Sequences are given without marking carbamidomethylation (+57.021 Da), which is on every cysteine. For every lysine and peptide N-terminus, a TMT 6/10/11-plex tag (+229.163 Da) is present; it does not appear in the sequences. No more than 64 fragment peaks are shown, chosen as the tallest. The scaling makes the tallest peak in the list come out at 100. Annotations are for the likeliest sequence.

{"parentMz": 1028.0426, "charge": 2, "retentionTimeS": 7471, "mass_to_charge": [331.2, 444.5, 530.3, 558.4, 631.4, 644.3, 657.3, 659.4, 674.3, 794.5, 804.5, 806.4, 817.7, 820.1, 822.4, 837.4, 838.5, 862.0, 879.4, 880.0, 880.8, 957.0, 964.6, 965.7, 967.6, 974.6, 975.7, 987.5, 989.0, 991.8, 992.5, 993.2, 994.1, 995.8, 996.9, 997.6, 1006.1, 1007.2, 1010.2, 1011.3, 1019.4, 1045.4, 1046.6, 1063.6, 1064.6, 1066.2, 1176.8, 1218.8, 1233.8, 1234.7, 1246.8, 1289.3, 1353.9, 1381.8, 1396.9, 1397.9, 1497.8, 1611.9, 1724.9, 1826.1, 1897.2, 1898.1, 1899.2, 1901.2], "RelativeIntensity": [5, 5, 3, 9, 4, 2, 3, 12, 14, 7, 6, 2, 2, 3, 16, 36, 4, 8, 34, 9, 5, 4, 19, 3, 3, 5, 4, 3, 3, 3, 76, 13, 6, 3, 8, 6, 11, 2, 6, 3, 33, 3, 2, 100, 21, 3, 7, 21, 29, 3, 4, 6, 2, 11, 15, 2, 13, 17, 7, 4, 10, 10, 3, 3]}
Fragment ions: y(6) = 674.3, y(7) +Y = 837.4, y(9) +PE = 1063.6, y(10) +I = 1176.8, y(11) +G = 1233.8, y(12) +Y = 1396.9, y(13) +T = 1497.8, y(14) +N = 1611.9, y(14) 2+ = 806.4, y(15) +L = 1724.9, b(1) +T = 331.2, b(2) +L = 444.5, b(3) +N = 558.4, b(4) +T = 659.4, b(5) +Y = 822.4, b(6) +G = 879.4, b(7) +I = 992.5, b(9) +PE = 1218.8, b(10) +Y = 1381.8, y(6)-NH3 = 657.3, b(5)-H2O = 804.5, b(7)-H2O = 974.6, a(3) = 530.3, a(4) = 631.4, a(5) = 794.5, a(7) = 964.6, a(10) = 1353.9, prec-H2O 2+ = 1019.4, y(7) 13C = 838.5, y(9) 13C = 1064.6, y(11) 13C = 1234.7, y(12) 13C = 1397.9
Top candidate: TLNTYGIPEYPTMGLR (confident)
Mods: only the fixed ones; Chemical formula: C90[13C]4H148N21[15N]O27S; Calculated monoisotopic mass: 2054.0710 Da; Precursor mass error: -0.1 ppm; Share of listed intensity explained: 77%; Cleavages seen: 9 of 15; Protein's organism: Paratrimastix pyriformis; Observed mass: 2054.071 Da

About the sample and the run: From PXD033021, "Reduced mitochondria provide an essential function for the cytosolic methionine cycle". The sample was prepared from Paratrimastix pyriformis. The sample: material: cells; tmt channels: differential centrifugation subcellular fractions (LOPIT). Proteins were cut into peptides with trypsin. Instrument and fragmentation method: Orbitrap Fusion, CID. Expect fragment mass errors of up to 0.5 m/z.